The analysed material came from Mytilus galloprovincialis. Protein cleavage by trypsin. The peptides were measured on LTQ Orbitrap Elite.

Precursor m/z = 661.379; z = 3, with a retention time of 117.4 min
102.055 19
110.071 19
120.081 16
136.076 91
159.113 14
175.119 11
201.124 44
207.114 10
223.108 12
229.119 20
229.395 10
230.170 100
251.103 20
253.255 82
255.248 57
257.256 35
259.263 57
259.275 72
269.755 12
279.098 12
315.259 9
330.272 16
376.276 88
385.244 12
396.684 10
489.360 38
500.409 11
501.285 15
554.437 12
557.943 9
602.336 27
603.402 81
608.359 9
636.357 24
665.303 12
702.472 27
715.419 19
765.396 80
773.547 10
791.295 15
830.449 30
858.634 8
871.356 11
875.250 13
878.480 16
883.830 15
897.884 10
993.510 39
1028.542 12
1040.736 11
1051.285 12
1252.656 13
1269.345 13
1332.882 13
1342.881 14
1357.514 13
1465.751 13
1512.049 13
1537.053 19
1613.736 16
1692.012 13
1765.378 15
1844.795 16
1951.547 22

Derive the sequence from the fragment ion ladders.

The uncharged mass of the precursor at m/z 661.379 (3+) is 1981.115 Da.

y series, read from the C-terminus, beginning at water plus a proton (19.018):
y1 376.276: +357.258 = K(+229.16)
y2 489.360: +113.084 = L/I
y3 603.402: +114.042 = N
y4 702.472: +99.070 = V
From the final y ion to the whole peptide (MH+): 1279.65 = an unread stretch

b series, N-terminal end first, starting from the mass of a proton (1.007):
b2 279.098: +278.091 = maybe D + Y, or F + M, or M + M(+15.99); order not shown
b3 636.357: +357.259 = K(+229.16)
b4 765.396: +129.039 = E
b5 878.480: +113.084 = L/I
b6 993.510: +115.030 = D

From b 993.510, y 702.472 and the neutral mass: 287.15 = maybe M + R; order not shown

What the steps support is [278.091]K(tmt)ELD[287.15]VNLK(tmt); they leave the rest open. L is written for L/I.

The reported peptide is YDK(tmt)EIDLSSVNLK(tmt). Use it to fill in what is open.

YD weighs 278.090, for the gap of 278.091.
LSS weighs 287.148, for the gap of 287.15.
Peptide mass: 1981.114 Da (calculated).

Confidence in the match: confident, 99%
Peaks accounted for: 230.17 [whole tag], 136.08 [imm Y], 376.28 [y1], 603.40 [y3], 765.40 [b4], 993.51 [b6], 489.36 [y2], 602.34 [int(DK(tmt)E)], 702.47 [y4], 636.36 [b3], 251.10 [a2], 715.42 [int(DK(tmt)EI)], 102.06 [imm E], 878.48 [b5], 279.10 [b2], 608.36 [a3]